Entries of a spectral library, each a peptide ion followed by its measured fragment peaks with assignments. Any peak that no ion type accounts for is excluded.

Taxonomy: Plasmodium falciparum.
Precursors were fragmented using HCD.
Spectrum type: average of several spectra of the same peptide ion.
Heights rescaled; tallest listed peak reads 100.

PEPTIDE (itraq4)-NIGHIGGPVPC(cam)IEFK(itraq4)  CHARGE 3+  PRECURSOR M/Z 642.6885
110.0715 29 immonium H
145.1084 15 intact tag
155.0815 6 internal-GP
169.1337 22 internal-PV-CO
171.1125 2 internal-IG
195.0876 2 internal-GH
197.1288 4 internal-PV
212.1030 7 internal-GGP
215.1396 4 internal-IE-CO
228.1343 4 internal-IGG
230.0959 17 internal-PC(cam)-CO
243.1344 3 internal-IE
246.1272 8 internal-C(cam)I-CO
254.1501 3 internal-GPV
258.0910 33 internal-PC(cam)
259.1524 11 b1
274.1223 4 internal-C(cam)I
283.6624 32 b4++
291.2153 53 y1
308.1727 3 internal-IGH
311.1714 3 internal-GGPV
340.2042 6 b5++
344.2415 3 a2
365.1938 2 internal-GHIG
368.7152 17 b6++
371.1753 10 internal-PC(cam)I
372.2369 9 b2
397.2259 72 b7++
429.2582 27 b3
438.2839 68 y2
445.7524 20 b8++
469.2507 31 y6++
495.2868 20 b9++
500.2178 10 internal-PC(cam)IE
535.2988 3 b10-NH3++
538.3223 44 a4
549.3163 22 y3-H2O
566.3176 100 b4
647.2872 2 internal-PC(cam)IEF
651.4072 7 a5
661.3932 2 b5-H2O
679.4026 21 b5
680.4101 45 y4
736.4241 14 b6
793.4462 32 b7
823.4152 3 y5-NH3
840.4422 25 y5
890.4977 3 b8
919.4846 3 y6-H2O
937.4937 74 y6
961.5719 11 a9
989.5667 13 b9
Confidence in the match: high, 99%